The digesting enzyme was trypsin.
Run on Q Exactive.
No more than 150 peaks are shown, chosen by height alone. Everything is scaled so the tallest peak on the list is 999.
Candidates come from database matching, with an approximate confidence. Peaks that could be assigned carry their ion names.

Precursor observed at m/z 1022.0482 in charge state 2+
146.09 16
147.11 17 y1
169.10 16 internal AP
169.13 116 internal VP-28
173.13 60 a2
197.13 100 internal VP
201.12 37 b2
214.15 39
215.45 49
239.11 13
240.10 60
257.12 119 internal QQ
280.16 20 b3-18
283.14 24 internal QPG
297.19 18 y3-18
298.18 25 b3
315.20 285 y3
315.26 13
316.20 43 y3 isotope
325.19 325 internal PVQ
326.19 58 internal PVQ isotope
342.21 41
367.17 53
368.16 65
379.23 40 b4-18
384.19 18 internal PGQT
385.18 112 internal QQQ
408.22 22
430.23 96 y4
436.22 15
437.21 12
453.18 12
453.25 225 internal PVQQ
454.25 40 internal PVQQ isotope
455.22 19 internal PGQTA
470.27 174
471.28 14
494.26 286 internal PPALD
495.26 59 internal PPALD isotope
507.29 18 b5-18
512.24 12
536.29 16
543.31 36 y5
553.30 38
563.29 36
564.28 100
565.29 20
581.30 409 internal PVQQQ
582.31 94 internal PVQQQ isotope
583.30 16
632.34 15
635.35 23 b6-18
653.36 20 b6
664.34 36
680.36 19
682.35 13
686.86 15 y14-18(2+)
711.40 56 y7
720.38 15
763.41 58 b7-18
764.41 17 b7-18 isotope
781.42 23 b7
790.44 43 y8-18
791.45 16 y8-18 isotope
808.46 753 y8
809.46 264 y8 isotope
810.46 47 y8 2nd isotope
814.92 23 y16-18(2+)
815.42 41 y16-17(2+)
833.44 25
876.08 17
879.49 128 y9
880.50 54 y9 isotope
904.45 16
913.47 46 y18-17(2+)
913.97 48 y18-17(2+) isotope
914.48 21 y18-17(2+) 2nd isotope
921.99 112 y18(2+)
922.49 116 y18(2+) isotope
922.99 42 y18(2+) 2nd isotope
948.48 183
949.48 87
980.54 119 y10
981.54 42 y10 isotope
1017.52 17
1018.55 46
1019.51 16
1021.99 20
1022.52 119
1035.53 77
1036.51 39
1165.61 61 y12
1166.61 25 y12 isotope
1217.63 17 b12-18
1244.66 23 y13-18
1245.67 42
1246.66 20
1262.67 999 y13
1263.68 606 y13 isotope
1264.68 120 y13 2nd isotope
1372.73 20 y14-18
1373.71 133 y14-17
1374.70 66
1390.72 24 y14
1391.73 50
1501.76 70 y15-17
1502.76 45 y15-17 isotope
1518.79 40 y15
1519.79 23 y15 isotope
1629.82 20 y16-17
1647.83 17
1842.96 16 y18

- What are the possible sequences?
  TVPVQQQPGQTAPPALDPAK - 0.99

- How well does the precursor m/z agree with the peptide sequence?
  Calculated m/z 1022.0471 implies an error of +1.1 ppm.

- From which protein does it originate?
  Uncharacterized protein (FRAAL6236, Q0RCG5), residues 43 to 62.

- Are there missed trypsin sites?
  None present.